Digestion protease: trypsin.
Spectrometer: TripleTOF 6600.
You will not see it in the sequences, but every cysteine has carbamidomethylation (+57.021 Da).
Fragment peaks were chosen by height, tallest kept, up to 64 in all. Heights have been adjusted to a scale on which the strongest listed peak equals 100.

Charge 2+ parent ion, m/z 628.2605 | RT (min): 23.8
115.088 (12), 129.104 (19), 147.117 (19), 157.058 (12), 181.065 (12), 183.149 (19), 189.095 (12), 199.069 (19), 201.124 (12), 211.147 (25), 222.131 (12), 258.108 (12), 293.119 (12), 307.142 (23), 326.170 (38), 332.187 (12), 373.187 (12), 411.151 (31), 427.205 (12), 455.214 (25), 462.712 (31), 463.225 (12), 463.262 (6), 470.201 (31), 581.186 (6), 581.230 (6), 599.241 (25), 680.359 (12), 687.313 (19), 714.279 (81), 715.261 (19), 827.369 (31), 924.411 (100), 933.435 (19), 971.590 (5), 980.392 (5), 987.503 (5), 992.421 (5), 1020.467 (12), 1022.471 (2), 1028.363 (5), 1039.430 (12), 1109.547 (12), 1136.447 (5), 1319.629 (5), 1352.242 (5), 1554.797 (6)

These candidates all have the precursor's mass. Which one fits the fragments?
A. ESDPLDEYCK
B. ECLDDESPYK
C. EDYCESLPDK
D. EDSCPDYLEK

The answer is A.

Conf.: almost certain
Fragment matches: 307.142 [y2] | 470.201 [y3] | 599.241 [y4] | 714.279 [y5] | 827.369 [y6] | 924.411 [y7] | 462.712 [y7²⁺] | 1039.430 [y8] | 581.230 [y4-H2O] | 199.069 [b2-H2O] | 411.151 [b4-H2O] | 326.170 [internal DPL] | 455.214 [internal PLDE]